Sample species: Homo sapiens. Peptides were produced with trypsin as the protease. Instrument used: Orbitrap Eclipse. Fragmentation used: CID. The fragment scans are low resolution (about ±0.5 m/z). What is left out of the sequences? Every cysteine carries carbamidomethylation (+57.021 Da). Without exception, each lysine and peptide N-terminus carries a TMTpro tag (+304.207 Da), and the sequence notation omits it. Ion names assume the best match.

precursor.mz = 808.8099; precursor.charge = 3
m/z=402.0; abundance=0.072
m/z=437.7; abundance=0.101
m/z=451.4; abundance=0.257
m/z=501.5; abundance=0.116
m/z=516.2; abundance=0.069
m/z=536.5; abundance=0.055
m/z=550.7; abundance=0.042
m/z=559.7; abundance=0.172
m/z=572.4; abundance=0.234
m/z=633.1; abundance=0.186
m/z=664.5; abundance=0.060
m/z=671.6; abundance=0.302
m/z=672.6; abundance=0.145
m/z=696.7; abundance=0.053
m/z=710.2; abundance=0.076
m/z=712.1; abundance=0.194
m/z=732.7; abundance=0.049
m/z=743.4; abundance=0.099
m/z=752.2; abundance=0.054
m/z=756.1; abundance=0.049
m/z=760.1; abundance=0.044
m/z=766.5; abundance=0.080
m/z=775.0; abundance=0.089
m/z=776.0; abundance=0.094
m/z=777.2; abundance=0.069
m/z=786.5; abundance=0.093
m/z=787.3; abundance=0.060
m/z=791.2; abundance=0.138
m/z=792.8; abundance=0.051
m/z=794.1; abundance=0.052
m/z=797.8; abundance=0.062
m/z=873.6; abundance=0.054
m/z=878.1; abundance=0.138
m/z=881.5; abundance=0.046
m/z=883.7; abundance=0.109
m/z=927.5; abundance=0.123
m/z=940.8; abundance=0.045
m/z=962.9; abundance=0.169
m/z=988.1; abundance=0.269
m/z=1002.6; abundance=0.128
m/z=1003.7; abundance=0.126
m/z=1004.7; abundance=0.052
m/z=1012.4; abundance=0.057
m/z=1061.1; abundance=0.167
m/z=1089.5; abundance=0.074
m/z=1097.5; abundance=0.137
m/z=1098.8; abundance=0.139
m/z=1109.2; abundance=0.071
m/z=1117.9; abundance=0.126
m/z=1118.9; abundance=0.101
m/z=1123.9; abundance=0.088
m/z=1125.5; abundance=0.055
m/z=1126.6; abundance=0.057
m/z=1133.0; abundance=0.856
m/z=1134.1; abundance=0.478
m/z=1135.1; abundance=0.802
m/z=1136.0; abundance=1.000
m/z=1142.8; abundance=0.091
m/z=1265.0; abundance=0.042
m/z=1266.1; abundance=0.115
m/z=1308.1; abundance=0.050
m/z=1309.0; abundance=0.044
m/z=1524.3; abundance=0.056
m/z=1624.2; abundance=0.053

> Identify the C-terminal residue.
That is lysine (K).

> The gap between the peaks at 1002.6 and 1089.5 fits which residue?
Measured gap 86.9 versus residue mass 87.0: a match to serine (S).

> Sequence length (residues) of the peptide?
The peptide is 14 residues long.

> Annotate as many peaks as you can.
mz,ion
451.4,y1 +K
883.7,y2 +K
1117.9,y4 +SF
559.7,y4++
1265.0,y5 +F
633.1,y5++
712.1,y7++ +SA
927.5,y11++
962.9,y12++ +A
1012.4,y13++ +V
501.5,b2 +PV
572.4,b3 +A
671.6,b4 +V
873.6,b6 +MA
1002.6,b7 +E
1089.5,b8 +S
536.5,b8-H2O++
672.6,b4 iso1
1118.9,y4 iso1

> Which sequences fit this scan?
{"PVAVMAESAFSFKK": "confident, 99%"}

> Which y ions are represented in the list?
y1, y2, y4, y5, y7, y11, y12 and y13.

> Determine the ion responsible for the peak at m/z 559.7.
m/z 559.7 represents y4++, namely the last 4 residues (SFKK), charge 2+.